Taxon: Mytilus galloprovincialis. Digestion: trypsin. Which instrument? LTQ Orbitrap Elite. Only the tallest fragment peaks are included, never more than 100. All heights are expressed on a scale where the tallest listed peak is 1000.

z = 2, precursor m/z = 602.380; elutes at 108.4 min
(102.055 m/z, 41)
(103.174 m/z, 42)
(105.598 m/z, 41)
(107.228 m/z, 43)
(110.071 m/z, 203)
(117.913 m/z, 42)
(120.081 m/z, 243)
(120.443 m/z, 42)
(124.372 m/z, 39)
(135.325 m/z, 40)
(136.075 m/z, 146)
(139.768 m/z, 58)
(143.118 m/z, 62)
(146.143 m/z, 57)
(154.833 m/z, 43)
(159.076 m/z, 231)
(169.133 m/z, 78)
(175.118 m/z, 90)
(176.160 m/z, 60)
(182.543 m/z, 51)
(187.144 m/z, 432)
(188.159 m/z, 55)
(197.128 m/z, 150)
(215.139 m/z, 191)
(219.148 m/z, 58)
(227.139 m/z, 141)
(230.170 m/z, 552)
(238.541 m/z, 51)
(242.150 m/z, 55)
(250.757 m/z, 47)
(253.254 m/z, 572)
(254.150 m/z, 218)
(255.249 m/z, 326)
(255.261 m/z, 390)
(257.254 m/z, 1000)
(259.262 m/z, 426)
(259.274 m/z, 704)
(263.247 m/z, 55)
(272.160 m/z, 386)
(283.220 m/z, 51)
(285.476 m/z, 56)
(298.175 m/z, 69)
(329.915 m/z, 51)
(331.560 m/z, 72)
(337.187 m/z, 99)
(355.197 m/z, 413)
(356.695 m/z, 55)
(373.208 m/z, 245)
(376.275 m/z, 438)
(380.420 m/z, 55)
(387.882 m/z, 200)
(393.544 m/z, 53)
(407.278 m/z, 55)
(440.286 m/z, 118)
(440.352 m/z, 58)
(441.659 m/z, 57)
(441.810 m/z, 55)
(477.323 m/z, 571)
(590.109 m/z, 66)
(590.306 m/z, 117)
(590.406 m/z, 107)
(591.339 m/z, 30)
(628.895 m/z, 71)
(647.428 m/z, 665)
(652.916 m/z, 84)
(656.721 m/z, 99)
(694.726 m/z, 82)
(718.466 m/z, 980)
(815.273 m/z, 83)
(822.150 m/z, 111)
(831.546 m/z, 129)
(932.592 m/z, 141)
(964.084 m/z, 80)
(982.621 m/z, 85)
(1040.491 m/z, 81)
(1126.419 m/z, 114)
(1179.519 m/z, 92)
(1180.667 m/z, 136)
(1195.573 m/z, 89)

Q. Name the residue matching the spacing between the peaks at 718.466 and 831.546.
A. A residue mass of 113.084, that of leucine or isoleucine (L/I), matches the observed gap of 113.080.

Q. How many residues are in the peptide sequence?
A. 10 amino acid residues.

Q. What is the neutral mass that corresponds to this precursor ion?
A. Using (m/z − 1.00728) × 2, the mass is 1202.745 Da.

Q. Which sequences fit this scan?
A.
1. TGLTIAGITK[TMT6plex], probability 0.99

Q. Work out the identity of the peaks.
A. 376.275 is y1, 477.323 is y2, 590.406 is y3, 647.428 is y4, 718.466 is y5, 831.546 is y6, 932.592 is y7, 159.076 is b2, 272.160 is b3, 373.208 is b4, 254.150 is b3-H2O, 355.197 is b4-H2O, 242.150 is internal IAG, 230.170 is tag ion

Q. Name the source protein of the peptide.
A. Talin (MGAL_10B081162, A0A8B6F0P5), residues 1297 to 1306.

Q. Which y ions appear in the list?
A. y1, y2, y3, y4, y5, y6 and y7.

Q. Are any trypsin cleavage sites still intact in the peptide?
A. None present.